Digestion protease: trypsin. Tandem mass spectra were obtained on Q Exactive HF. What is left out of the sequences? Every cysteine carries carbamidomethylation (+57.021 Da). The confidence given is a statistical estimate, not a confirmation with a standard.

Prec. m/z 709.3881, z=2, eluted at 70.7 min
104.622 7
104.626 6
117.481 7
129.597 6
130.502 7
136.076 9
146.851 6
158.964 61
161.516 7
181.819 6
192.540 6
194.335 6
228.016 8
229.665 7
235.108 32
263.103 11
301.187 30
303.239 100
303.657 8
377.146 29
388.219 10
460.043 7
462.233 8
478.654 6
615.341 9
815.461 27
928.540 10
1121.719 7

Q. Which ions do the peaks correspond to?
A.
a(2) 235.108
b(2) 263.103
y(3) 301.187
b(3) 377.146
y(4) 388.219
y(6) 615.341
y(8) 815.461
y(9) 928.540

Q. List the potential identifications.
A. DFNLLSLNLSPGK
Confidence in the match: 99%